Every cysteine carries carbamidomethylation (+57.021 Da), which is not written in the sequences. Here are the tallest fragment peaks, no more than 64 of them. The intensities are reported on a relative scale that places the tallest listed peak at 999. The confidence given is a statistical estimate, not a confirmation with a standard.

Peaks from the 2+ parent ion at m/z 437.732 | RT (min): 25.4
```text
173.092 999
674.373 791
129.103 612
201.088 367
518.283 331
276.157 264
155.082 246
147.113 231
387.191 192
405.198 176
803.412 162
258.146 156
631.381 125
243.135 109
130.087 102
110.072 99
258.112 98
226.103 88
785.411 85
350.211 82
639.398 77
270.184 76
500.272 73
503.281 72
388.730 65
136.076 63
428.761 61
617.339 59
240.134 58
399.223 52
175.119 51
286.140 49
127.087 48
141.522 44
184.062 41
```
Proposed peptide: AEGVLEEK 99%
Modified residues: none; Formula: C37H63N9O15; Calculated monoisotopic mass: 873.4444 Da; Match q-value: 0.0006; From protein: Alpha-2-macroglobulin-like protein 1 isoform X1 (LOC110069780, A0ABM5FQT1); Organism: Pogona vitticeps; Observed mass: 873.449 Da; Residues whose order the peaks leave open: none
Fragment ions:
* 147.113 = y1
* 276.157 = y2
* 405.198 = y3
* 518.283 = y4
* 674.373 = y6
* 803.412 = y7
* 201.088 = b2
* 258.112 = b3
* 129.103 = y1-18
* 130.087 = y1-17
* 258.146 = y2-18
* 387.191 = y3-18
* 500.272 = y4-18
* 785.411 = y7-18
* 173.092 = a2
* 243.135 = LE internal
* 286.140 = EGV internal
* 399.223 = EGVL internal

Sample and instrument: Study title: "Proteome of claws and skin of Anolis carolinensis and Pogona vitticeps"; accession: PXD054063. The study's record names Anolis carolinensis and Pogona vitticeps. Sample details: material: back skin. Proteins were cut into peptides with trypsin. How were the spectra acquired? On Orbitrap Exploris 480, using HCD.